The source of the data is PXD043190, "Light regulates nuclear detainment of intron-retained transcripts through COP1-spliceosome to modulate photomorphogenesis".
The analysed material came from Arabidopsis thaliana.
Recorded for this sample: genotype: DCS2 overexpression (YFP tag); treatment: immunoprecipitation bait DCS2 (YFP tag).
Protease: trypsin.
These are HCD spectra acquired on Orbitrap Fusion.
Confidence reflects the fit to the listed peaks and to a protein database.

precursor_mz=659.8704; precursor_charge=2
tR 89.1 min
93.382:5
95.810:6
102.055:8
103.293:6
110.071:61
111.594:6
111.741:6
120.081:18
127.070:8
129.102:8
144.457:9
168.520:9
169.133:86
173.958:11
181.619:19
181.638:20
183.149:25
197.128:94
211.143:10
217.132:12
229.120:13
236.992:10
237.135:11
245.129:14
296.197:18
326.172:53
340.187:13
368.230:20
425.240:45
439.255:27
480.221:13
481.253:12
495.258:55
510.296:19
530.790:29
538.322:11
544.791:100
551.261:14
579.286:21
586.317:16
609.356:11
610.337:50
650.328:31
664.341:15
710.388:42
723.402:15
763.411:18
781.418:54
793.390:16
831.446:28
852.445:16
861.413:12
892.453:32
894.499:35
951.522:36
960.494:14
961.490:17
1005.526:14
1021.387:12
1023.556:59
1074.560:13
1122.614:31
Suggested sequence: VPVELAGGVEHVL, probability 99%
Mods: none
Formula: C60H99N15O18
Calculated monoisotopic mass: 1317.7293 Da
Precursor error: -2.3 ppm
Bond coverage: 9 of 12
Specificity: one end was not made by the enzyme
Order not fixed by the main ion series: V9-E10, V12-L13
Assignments: E immonium at 102.055 | H immonium at 110.071 | a2 at 169.133 | b2 at 197.128 | VE internal at 229.120 | HV internal at 237.135 | b3 at 296.197 | PVE internal at 326.172 | y3 at 368.230 | b4 at 425.240 | PVEL internal at 439.255 | b5 at 538.322 | b11++ at 544.791 | b6 at 609.356 | y12++ at 610.337 | y7 at 710.388 | b8 at 723.402 | y8-H2O at 763.411 | y8 at 781.418 | y9 at 894.499 | b10 at 951.522 | y10-H2O at 1005.526 | y10 at 1023.556 | y11 at 1122.614